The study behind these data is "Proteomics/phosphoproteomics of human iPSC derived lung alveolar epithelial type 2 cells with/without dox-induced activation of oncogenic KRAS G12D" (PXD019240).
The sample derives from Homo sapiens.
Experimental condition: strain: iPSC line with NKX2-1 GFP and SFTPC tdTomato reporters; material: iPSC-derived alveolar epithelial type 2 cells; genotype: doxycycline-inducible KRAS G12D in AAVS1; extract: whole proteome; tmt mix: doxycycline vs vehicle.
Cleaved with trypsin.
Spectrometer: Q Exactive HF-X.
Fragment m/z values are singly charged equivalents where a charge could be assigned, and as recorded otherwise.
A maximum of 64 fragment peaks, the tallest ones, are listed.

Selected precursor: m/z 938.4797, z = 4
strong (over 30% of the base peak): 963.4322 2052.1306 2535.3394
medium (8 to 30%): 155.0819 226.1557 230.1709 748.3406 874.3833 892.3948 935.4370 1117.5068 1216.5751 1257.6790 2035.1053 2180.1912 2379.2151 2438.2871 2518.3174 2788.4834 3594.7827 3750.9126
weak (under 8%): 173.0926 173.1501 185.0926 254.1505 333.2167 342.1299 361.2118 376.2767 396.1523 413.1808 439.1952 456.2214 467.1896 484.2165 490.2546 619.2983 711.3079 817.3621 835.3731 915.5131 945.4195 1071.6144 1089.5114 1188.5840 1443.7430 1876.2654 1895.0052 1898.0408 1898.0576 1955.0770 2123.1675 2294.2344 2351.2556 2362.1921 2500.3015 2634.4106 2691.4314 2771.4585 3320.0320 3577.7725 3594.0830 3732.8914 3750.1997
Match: [TMT6plex]-MEEESGAPGVPSGNGAPGPK[TMT6plex]GEGERPAQNEK[TMT6plex]
Est. probability: 99%
PTMs: a TMT 6/10/11-plex tag on the N-terminus, a TMT 6/10/11-plex tag on K20 and a TMT 6/10/11-plex tag on K31
Elemental formula: C149[13C]12H259N42[15N]3O55S
Calculated mass: 3749.8888 Da
Precursor mass error: +0.3 ppm
Intensity explained: 86%
Protein: Heterogeneous nuclear ribonucleoprotein M (HNRNPM, P52272)
Protein positions: 18-48
Residues whose order the peaks leave open: P19-K20, G21-E22, G23-E24, P26-E30
Fragment matches: 376.2767 y1, 915.5131 y6, 1071.6144 y7, 1257.6790 y9, 1443.7430 y11, 1898.0576 y13, 1955.0770 y14, 2052.1306 y15, 2123.1675 y16, 2180.1912 y17, 2294.2344 y18, 2351.2556 y19, 2438.2871 y20, 2535.3394 y21, 2634.4106 y22, 2691.4314 y23, 2788.4834 y24, 361.2118 b1, 490.2546 b2, 619.2983 b3, 748.3406 b4, 835.3731 b5, 892.3948 b6, 963.4322 b7, 1117.5068 b9, 1216.5751 b10, 2035.1053 y15-17, 2518.3174 y21-17, 2771.4585 y24-17, 817.3621 b5-18, 874.3833 b6-18, 945.4195 b7-18, 333.2167 a1, 935.4370 a7, 1089.5114 a9, 1188.5840 a10, 3750.9126 p, 155.0819 int(PG), 185.0926 int(PS), 254.1505 int(PGV), 413.1808 int(PSGNG), 484.2165 int(PSGNGA), 230.1709 cleaved tag